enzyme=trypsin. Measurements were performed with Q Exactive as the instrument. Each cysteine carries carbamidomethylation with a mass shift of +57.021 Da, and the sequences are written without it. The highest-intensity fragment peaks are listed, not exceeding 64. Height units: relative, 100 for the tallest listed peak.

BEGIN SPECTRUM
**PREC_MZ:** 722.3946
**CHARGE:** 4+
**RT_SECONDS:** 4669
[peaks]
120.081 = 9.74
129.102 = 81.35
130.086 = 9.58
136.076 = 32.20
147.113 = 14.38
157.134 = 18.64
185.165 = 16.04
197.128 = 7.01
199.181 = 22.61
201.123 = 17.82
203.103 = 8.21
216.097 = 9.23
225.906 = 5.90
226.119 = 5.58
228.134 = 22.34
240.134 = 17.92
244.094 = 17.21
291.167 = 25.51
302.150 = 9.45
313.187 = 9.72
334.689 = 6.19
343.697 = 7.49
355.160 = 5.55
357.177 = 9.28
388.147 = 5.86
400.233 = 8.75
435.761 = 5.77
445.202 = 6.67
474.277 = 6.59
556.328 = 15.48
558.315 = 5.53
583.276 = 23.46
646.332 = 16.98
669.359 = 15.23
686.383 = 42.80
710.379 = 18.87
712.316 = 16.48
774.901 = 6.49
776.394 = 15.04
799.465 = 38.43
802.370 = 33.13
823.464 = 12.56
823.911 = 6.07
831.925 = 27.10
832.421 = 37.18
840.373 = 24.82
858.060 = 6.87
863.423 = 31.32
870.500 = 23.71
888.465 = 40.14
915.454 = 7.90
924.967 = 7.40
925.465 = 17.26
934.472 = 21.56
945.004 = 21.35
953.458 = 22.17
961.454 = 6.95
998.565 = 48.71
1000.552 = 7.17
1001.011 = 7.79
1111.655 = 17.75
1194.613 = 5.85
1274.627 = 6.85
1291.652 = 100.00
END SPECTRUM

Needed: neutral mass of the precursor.
2885.549 Da, found by subtracting 1.00728 from the m/z and multiplying the difference by 4.

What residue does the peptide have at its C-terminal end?
That is lysine (K).

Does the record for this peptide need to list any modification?
No, there is none to report.

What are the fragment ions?
129.102  y_1-H2O
130.086  y_1-NH3
136.076  immonium Y
147.113  y_1
216.097  QS internal
226.119  PQ internal
228.134  IN internal
244.094  NE internal
291.167  y_3
313.187  QLA internal
334.689  b_6-H2O²⁺
343.697  b_6²⁺
357.177  INE internal
400.233  b_7²⁺
435.761  b_8²⁺
445.202  TQSQ internal
556.328  b_10²⁺
583.276  y_5
646.332  y_11²⁺
669.359  b_6-NH3
686.383  b_6
710.379  y_12²⁺
712.316  y_6
774.901  y_13²⁺
799.465  b_7
831.925  y_14²⁺
832.421  y_14²⁺ iso1
840.373  y_7
870.500  b_8
888.465  y_15²⁺
945.004  y_16²⁺
953.458  y_8
998.565  b_9
1111.655  b_10
1194.613  y_10
1274.627  y_11-NH3
1291.652  y_11

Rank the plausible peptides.
KLTQSQLAQLINEKPQIIQEYESGK (99%)